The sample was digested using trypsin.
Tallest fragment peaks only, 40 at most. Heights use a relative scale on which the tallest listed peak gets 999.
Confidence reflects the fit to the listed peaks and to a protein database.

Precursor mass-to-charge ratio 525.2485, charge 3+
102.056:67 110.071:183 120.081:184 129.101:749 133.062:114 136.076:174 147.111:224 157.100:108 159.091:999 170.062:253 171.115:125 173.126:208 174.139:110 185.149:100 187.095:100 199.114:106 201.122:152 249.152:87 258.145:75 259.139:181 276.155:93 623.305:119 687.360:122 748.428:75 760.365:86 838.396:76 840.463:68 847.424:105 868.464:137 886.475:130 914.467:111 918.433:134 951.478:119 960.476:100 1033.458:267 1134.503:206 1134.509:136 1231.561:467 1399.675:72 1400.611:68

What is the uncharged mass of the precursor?
Using (m/z − 1.00728) × 3, the mass is 1572.724 Da.

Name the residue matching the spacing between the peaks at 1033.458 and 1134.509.
The gap equals 101.051 and corresponds to threonine (T), which has a residue mass of 101.048.

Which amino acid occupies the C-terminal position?
K (lysine).

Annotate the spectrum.
y1	147.111
y2	276.155
y5	623.305
y6	760.365
y8	918.433
y9	1033.458
y10	1134.509
y11	1231.561
b2	157.100
y2-H2O	258.145
y12-NH3	1400.611
a2	129.101
imm E	102.056
imm H	110.071
imm F	120.081
imm W	159.091

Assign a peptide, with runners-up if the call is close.
1. GVWPTDASHFAEEK: 99%

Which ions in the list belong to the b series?
b2.